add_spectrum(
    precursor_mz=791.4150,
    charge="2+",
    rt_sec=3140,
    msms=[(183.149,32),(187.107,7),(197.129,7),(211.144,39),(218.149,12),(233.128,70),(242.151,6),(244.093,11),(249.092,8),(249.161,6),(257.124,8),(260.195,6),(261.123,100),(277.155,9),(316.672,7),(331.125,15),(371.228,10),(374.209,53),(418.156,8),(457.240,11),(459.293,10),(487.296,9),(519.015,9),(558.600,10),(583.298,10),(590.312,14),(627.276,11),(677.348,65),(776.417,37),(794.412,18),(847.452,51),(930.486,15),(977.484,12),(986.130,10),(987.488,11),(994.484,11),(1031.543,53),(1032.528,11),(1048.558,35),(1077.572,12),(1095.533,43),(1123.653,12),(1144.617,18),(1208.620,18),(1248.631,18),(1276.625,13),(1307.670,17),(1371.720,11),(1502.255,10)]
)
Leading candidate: IPYLTM[+15.9949]AVSSDQLK (99%)
Modified residues: oxidation on M6 | Elemental formula: C70H116N16O23S | Precursor mass error: +2.2 ppm | Cleavages seen: 9 of 13 | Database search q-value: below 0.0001 | Source protein: Uncharacterized protein (LMXM_36_2550, E9AT32) | Species: Leishmania mexicana | Order not fixed by the main ion series: I1-P2, S10-Q12, L13-K14
Peak identities: 260.195 is y(2) +LK, 590.312 is y(5) +SDQ, 677.348 is y(6) +S, 776.417 is y(7) +V, 847.452 is y(8) +A, 994.484 is y(9) +M[+15.9949], 1095.533 is y(10) +T, 1208.620 is y(11) +L, 211.144 is b(2) +IP, 374.209 is b(3) +Y, 487.296 is b(4) +L, 371.228 is y(3)-NH3, 930.486 is y(9)-CH4SO, 1031.543 is y(10)-CH4SO, 1144.617 is y(11)-CH4SO, 1371.720 is b(13)-CH4SO, 183.149 is a(2), 331.125 is int. SDQ, 418.156 is int. SSDQ

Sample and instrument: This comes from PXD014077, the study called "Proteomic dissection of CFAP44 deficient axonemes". The biological source of the sample is Leishmania mexicana MHOM/GT/2001/U1103. Experimental condition: strain: MHOM/GT/2001/U1103 Cas9 T7; material: flagellar skeletons (axonemes) of promastigotes; genotype: parental (Cas9 T7); extract: detergent- and salt-insoluble flagellar skeleton fraction. Protease for the digest: trypsin. Data were collected with HCD fragmentation on Q Exactive.